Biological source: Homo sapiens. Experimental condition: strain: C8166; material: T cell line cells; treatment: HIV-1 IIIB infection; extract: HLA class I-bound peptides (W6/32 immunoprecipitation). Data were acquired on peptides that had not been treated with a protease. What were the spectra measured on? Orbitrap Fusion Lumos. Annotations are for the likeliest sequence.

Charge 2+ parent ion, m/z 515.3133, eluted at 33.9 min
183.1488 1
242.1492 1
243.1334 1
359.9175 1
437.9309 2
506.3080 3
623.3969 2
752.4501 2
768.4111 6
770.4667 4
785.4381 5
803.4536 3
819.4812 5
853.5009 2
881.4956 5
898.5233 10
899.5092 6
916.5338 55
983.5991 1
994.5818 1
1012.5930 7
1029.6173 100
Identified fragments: 819.4812 y6; 916.5338 y7 +P; 623.3969 b5; 770.4667 b6 +F; 898.5233 b7 +Q; 242.1492 y2-18; 243.1334 y2-17; 899.5092 y7-17; 752.4501 b6-18; 881.4956 b7-17; 183.1488 a2; 506.3080 prec-18(2+); 1029.6173 prec; 785.4381 int(PQRKFQ)
Sequence: LPQRKFQL, probability 99%
Modified residues: none
Molecular formula: C48H80N14O11
Share of listed intensity explained: 90%
Bonds covered: 5 of 7
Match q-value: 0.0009
From protein: Transcription termination factor 2 (TTF2, Q9UNY4)
Order not shown by the fragments: Q3-K5